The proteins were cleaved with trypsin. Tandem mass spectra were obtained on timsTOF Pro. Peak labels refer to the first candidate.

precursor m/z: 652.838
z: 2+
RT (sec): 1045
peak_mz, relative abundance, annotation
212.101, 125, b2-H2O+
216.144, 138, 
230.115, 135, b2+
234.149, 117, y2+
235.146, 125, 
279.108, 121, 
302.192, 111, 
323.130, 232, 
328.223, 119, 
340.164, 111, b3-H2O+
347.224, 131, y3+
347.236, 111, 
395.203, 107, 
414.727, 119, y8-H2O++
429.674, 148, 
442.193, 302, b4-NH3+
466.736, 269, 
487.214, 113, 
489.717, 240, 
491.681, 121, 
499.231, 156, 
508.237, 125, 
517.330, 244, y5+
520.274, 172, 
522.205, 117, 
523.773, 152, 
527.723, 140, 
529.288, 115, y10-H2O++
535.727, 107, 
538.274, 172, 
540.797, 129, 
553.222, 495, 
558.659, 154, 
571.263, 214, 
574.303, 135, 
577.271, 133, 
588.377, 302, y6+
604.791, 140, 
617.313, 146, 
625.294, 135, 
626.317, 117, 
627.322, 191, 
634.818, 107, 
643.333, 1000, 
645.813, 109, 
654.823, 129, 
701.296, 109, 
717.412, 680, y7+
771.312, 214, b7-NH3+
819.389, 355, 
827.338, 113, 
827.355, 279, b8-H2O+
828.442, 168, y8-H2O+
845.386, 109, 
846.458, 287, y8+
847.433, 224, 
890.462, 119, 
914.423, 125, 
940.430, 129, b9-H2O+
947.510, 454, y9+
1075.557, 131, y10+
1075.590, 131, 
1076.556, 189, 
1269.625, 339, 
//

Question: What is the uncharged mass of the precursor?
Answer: That works out to 1303.661 Da: (m/z − 1.00728) × 2.

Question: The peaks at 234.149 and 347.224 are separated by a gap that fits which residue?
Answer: Spacing 113.075 -> leucine or isoleucine (L/I), residue mass 113.084.

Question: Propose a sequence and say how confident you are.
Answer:
1) QTQTQ[Deamidated]EAGIISK	very strong, 99%

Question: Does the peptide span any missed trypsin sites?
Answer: No site was missed.

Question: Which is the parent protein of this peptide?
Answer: Large ribosomal subunit protein uL24 (rplX, Q57CR9), residues 48 to 59.

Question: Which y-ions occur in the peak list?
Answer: y2, y3, y5, y6, y7, y8, y9 and y10.